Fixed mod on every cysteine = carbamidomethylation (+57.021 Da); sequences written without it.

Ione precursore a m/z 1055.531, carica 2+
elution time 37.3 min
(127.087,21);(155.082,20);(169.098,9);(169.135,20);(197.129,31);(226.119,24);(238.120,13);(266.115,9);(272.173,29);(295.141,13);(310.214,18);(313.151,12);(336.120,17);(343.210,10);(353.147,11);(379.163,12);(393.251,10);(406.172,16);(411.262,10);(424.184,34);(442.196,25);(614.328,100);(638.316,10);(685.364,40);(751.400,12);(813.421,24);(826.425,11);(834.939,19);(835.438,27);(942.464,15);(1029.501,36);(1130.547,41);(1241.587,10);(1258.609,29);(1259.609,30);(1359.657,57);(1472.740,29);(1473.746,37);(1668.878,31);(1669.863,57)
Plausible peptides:
1. GPASEPVLTQTSEQAPSSAPR, 0.99
Modified residues: none
Elemental formula: C88H144N26O34
Calculated monoisotopic mass: 2109.0338 Da
Share of listed intensity explained: 85%
Residues the ladder does not order: G1-P2, P6-V7, P16-S18, P20-R21
Labelled peaks: 614.33: y6, 1359.66: y13, 1130.55: y11, 685.36: y7, 1473.75: y14 13C, 1029.50: y10, 424.18: b5-H2O, 197.13: internal PV, 1668.88: y16, 1259.61: y12 13C, 1258.61: y12, 1472.74: y14, 272.17: y2, 835.44: y16++ 13C, 442.20: b5, 226.12: b3, 813.42: y8, 127.09: a2, 155.08: b2, 169.14: internal PV-CO, 834.94: y16++, 310.21: internal PVL, 942.46: y9, 295.14: b4-H2O, 751.40: b8, 313.15: b4, 826.43: y16-NH3++, 638.32: b7, 343.21: y3, 1241.59: y12-NH3, 411.26: internal PVLT, 169.10: internal PA

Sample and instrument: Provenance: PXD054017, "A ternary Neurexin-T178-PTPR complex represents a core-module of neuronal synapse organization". Species listed for the study: Mus musculus and Rattus norvegicus. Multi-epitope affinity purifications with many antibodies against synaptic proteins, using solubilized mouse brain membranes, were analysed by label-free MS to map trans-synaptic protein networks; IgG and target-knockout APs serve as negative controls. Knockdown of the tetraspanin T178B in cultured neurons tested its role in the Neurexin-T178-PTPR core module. Peptides were generated by digestion with trypsin. MS2 fragmentation method: HCD.